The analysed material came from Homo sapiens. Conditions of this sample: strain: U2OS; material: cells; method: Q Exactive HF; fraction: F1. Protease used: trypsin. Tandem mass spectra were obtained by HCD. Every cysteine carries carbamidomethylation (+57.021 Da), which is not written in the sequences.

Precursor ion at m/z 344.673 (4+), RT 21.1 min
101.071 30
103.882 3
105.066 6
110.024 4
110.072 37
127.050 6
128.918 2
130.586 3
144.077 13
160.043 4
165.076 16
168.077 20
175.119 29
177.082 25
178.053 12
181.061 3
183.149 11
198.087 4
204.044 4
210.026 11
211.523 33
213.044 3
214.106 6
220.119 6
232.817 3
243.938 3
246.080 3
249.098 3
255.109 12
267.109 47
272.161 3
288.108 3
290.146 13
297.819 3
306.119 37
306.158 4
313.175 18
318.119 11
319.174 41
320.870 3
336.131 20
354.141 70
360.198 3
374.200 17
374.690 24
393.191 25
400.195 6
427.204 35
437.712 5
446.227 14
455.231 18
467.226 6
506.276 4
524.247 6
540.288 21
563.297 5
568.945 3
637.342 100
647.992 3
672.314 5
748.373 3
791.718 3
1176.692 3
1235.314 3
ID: HESLGSQPLHDR - confident
Modifications: none | Chemical formula: C57H90N20O20 | Theoretical neutral mass: 1374.6640 Da | Source protein: Zinc finger protein with KRAB and SCAN domains 4 (ZKSCAN4, Q969J2) | Species: Homo sapiens | Stretches of unproven order: H1-E2, S6-Q7
Peak annotations: 175.119 [y(1)+], 290.146 [y(2)+], 427.204 [y(3)+], 214.106 [y(3)++], 540.288 [y(4)+], 637.342 [y(5)+], 319.174 [y(5)++], 455.231 [y(8)++], 267.109 [b(2)+], 354.141 [b(3)+], 467.226 [b(4)+], 524.247 [b(5)+], 748.373 [y(6)-NH3+], 374.200 [y(6)-H2O++], 374.690 [y(6)-NH3++], 446.227 [y(8)-H2O++], 249.098 [b(2)-H2O+], 336.131 [b(3)-H2O+], 101.071 [Q immonium], 110.072 [H immonium]